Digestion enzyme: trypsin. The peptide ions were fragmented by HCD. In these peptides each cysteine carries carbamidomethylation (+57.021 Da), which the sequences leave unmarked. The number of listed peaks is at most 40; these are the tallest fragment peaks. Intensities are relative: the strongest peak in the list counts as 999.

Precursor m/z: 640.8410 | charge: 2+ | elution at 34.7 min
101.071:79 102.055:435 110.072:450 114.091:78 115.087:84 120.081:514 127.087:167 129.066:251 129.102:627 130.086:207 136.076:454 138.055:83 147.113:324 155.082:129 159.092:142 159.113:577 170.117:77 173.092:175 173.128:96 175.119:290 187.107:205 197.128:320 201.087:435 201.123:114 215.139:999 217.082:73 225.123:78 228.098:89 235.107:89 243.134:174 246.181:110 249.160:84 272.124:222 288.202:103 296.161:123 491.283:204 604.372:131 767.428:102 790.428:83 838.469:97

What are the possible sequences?
EIAEAYLGSTVK
Est. probability: 90%
Not ruled out: none in contention

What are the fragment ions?
a2 215.14
y1-H2O 129.10
imm(Y) 136.08
a1 102.06
y1 147.11
int AEA 272.12
y1-NH3 130.09
y5 491.28
b2 243.13
y6 604.37
b3-H2O 296.16
y2 246.18
y7 767.43
y8 838.47
b2-H2O 225.12

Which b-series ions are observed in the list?
b2.

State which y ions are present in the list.
y1, y2, y5, y6, y7 and y8.

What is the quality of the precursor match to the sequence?
The calculated m/z is 640.8403, so the error is +1.1 ppm.